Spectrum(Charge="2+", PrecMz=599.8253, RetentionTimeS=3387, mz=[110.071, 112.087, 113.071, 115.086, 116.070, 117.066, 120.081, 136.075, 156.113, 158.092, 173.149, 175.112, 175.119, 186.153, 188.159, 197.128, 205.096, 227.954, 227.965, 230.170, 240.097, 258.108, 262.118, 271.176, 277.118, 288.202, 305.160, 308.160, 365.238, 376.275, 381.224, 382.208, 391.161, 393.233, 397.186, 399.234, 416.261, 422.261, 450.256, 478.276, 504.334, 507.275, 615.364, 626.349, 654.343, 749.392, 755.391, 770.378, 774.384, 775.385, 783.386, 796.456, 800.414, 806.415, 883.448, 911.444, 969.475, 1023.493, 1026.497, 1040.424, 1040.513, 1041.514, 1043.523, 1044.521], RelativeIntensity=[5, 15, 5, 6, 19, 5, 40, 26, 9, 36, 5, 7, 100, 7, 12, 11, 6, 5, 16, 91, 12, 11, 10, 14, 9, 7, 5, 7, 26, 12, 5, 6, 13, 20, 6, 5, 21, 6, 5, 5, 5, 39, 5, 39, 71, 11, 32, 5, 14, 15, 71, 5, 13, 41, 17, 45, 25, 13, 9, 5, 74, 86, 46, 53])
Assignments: 175.119 = y1, 288.202 = y2, 416.261 = y3, 749.392 = y6, 806.415 = y7, 393.233 = b1, 450.256 = b2, 507.275 = b3, 654.343 = b4, 783.386 = b5, 911.444 = b6, 158.092 = y1-17, 271.176 = y2-17, 399.234 = y3-17, 365.238 = a1, 422.261 = a2, 626.349 = a4, 755.391 = a5, 883.448 = a6, 205.096 = GF internal, 240.097 = EQ-18 internal, 258.108 = EQ internal, 262.118 = GGF internal, 277.118 = FE internal, 391.161 = GGFE internal, 112.087 = imm R-17, 120.081 = imm F, 136.075 = imm Y, 230.170 = cleaved tag
Sequence: [TMT6plex]-YGGFEQLR, probability 99%
Mods: a TMT 6/10/11-plex tag on the N-terminus; Chemical formula: C52[13C]4H84N13[15N]O15; Precursor mass error: +1.3 ppm; Matched intensity: 61%; Protein match: ORF (ORF, Q8I7Q1); Protein positions: 526-533; Order not fixed by the main ion series: none

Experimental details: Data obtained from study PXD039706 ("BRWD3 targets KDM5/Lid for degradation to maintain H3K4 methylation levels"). Species of origin: Drosophila melanogaster. The study asks how the Cul4-DDB1 substrate receptor BRWD3 controls H3K4 methylation in Drosophila. Anti-HA immunoprecipitates from embryos expressing BRWD3-HA and from Oregon-R control embryos (three biological replicates each) were TMT-labelled, pooled and analysed together to find BRWD3 interactors. Sample conditions: material: embryos; time: 18-24 h after egg laying; extract: anti-HA immunoprecipitation; mixed conditions: BRWD3-HA IP and Oregon-R control IP, 3 replicates each. Protease used: trypsin. How were the spectra acquired? On Orbitrap Fusion, using HCD.